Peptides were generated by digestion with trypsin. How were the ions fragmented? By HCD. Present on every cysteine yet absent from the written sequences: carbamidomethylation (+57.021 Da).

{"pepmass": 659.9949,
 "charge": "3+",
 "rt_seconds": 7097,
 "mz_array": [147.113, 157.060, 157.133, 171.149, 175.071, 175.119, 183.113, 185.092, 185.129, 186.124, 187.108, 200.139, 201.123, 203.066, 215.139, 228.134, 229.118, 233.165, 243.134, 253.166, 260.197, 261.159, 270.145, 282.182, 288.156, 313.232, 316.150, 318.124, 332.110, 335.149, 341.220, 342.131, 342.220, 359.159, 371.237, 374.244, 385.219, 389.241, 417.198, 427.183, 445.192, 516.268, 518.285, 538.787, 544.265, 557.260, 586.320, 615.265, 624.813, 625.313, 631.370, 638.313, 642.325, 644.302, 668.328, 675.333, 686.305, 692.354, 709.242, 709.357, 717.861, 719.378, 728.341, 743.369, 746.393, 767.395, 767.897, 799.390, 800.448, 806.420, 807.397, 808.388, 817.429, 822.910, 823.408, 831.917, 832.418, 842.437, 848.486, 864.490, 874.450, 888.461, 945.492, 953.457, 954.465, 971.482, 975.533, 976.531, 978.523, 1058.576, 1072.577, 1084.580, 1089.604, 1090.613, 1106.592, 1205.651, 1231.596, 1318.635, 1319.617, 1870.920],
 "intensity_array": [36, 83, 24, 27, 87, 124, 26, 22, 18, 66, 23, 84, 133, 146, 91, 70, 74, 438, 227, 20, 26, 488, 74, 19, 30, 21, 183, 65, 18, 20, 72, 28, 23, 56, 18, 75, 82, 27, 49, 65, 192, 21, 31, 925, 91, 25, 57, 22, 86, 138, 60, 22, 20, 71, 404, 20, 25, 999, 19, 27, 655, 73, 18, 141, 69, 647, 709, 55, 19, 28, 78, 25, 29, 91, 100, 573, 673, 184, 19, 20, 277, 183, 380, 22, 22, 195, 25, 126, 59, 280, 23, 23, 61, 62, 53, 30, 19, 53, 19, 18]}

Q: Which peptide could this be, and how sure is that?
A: SDIEVVSGDIRDPFLCR
Estimated confidence: almost certain

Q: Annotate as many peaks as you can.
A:
| m/z | ion |
|---|---|
| 175.12 | y(1) |
| 335.15 | y(2) |
| 692.35 | y(5) |
| 538.79 | y(8)++ |
| 624.81 | y(10)++ |
| 668.33 | y(11)++ |
| 717.86 | y(12)++ |
| 767.40 | y(13)++ |
| 831.92 | y(14)++ |
| 888.46 | y(15)++ |
| 203.07 | b(2) |
| 316.15 | b(3) |
| 445.19 | b(4) |
| 544.27 | b(5) |
| 318.12 | y(2)-NH3 |
| 675.33 | y(5)-NH3 |
| 1231.60 | y(10)-NH3 |
| 822.91 | y(14)-H2O++ |
| 823.41 | y(14)-NH3++ |
| 427.18 | b(4)-H2O |
| 625.31 | b(6)-H2O |
| 175.07 | a(2) |
| 288.16 | a(3) |
| 417.20 | a(4) |
| 516.27 | a(5) |
| 187.11 | int(VS) |
| 201.12 | int(DI-CO) |
| 215.14 | int(IE-CO) |
| 229.12 | int(DI) |
| 243.13 | int(IE) |
| 359.16 | int(VSGD) |
| 385.22 | int(DIR) |
| 767.90 | y(13)++ isotope |
| 832.42 | y(14)++ isotope |
Another precursor seems to contribute: IFIAGADIEEIK/2 at m/z 659.87, with y(1) 147.11, y(2) 260.20, b(2) 261.16, b(3) 374.24, y(3) 389.24, y(4) 518.29, y(5) 631.37, y(6) 746.39, y(7) 817.43, y(8) 874.45, y(9) 945.49, y(10) 1058.58